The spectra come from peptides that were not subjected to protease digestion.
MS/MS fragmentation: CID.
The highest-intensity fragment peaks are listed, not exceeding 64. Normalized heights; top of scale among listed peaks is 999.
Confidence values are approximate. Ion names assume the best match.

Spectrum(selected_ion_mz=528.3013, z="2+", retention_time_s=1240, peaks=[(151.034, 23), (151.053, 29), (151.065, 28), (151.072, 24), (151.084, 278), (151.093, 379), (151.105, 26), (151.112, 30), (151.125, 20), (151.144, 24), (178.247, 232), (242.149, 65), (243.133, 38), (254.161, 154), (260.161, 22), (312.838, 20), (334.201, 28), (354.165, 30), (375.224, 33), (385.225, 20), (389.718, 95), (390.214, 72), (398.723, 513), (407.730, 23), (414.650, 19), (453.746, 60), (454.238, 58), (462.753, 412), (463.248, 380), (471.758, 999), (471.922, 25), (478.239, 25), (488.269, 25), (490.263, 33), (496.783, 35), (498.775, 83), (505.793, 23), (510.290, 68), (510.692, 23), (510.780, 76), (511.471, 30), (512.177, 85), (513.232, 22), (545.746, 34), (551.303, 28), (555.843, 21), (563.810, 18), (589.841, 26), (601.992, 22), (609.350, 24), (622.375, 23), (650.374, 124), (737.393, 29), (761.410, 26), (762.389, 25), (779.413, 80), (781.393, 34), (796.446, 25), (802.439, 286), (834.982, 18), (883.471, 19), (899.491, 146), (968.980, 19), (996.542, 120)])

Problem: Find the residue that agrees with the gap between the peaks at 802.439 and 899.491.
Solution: The spacing comes out at 97.052. That corresponds to proline (P), residue mass 97.053.

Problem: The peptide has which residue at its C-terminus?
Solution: Leucine or isoleucine, L/I.

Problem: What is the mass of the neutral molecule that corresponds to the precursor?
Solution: In daltons, 1054.588, from (m/z − 1.00728) × 2.

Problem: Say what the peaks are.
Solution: 260.161 [y2] | 488.269 [y4] | 802.439 [y7] | 899.491 [y8] | 254.161 [b2] | 334.201 [b6++] | 796.446 [b7] | 398.723 [b7++] | 462.753 [b8++] | 242.149 [y2-H2O] | 243.133 [y2-NH3] | 551.303 [b5-NH3] | 650.374 [b6-NH3] | 779.413 [b7-NH3] | 389.718 [b7-H2O++] | 390.214 [b7-NH3++] | 453.746 [b8-H2O++] | 454.238 [b8-NH3++]

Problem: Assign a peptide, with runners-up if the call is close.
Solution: RPRSAVEQL
Probability correct: 99%
Also possible: nothing close

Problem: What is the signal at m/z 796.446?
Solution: At m/z 796.446 the ion is b7, which denotes the first 7 residues (RPRSAVE), charge 1+.

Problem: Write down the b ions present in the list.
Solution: b2, b6, b7 and b8.